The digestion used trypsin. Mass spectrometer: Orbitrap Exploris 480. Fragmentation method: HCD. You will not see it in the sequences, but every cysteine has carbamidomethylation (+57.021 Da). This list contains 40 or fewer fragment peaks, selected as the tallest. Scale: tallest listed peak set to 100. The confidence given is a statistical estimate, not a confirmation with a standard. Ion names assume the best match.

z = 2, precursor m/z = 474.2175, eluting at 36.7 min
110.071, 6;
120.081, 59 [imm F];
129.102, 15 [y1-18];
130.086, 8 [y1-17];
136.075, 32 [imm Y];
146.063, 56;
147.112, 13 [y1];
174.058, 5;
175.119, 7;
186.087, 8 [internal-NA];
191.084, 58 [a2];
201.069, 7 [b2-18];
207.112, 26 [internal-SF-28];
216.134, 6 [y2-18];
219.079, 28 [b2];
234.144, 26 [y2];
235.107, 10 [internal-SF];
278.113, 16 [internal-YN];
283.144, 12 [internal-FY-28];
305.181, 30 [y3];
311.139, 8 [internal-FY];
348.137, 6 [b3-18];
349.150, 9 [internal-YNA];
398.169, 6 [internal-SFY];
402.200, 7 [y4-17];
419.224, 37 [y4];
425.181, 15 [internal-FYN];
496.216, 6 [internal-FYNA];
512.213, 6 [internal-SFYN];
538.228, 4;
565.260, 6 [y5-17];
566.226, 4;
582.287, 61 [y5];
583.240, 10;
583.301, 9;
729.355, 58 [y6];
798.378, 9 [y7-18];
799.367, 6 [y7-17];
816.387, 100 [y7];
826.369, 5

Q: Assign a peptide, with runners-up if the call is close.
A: MSFYNASK
Chance of being right: 0.99
Other possibilities: -

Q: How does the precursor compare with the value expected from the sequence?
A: m/z calculated: 474.2182. Resulting error: -1.5 ppm.

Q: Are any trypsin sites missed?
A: None.